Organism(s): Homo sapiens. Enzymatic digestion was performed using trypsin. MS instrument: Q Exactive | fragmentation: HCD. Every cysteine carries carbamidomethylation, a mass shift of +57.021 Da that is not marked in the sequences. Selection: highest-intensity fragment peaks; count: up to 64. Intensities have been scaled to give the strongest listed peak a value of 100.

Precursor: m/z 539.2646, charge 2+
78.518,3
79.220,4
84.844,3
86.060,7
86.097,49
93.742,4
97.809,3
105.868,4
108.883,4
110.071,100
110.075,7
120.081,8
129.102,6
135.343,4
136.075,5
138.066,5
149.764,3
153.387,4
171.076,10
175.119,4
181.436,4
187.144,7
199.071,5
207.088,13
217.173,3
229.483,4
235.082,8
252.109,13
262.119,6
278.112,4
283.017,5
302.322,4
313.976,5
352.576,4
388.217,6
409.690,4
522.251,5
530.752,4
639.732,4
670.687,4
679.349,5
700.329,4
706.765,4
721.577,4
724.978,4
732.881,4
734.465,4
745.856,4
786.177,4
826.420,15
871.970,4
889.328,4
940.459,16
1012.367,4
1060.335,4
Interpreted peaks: 86.097 is imm. L/I; 110.071 is imm. H; 120.081 is imm. F; 136.075 is imm. Y; 175.119 is y1; 235.082 is b2-NH3; 252.109 is b2; 262.119 is int(NF); 278.112 is int(NY); 530.752 is precursor-NH3^2; 679.349 is y5; 826.420 is y6; 940.459 is y7
Putative peptide: HNFNINYR
Confidence: 95%
Next best: none
Modified residues: none | Calculated monoisotopic mass: 1076.5152 Da | Precursor error: -0.5 ppm | Share of listed intensity explained: 55% | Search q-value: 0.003 | Taxon: Homo sapiens | Precursor neutral mass: 1076.515 Da | Residues whose order the peaks leave open: N4-Y7